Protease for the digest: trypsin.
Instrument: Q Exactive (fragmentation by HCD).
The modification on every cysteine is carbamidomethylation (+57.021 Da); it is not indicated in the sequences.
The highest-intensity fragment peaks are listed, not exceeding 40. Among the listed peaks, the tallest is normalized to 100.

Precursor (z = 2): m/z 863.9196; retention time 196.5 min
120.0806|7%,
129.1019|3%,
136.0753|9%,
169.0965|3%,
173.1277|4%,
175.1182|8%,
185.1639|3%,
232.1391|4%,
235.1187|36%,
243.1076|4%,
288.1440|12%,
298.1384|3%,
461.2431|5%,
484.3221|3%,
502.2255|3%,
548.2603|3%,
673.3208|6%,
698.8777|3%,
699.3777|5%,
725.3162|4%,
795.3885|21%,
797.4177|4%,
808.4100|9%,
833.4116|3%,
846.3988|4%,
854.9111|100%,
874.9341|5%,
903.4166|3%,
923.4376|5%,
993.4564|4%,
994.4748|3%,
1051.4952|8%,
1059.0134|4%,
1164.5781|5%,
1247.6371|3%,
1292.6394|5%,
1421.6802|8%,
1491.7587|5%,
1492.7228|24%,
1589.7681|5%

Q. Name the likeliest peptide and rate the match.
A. HPAEQLQDFLNAMGR, very high, 99%

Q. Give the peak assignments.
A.
  854.9111 p-H2O++
  235.1187 b2
  1492.7228 y13
  795.3885 y14++
  288.1440 b3-H2O
  808.4100 y7
  175.1182 y1
  1051.4952 y9
  1421.6802 y12
  120.0806 imm F
  1292.6394 y11
  1589.7681 y14
  1164.5781 y10
  923.4376 y8
  232.1391 y2
  548.2603 y5
  169.0965 internal PA
  298.1384 internal PAE

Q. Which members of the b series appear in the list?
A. b2.

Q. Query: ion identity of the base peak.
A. The m/z 854.9111 peak is p-H2O++, meaning the whole peptide after loss of water.

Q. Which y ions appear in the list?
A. y1, y2, y5, y7, y8, y9, y10, y11, y12, y13 and y14.

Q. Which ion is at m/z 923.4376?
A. At m/z 923.4376 the ion is y8, which denotes the last 8 residues (DFLNAMGR), charge 1+.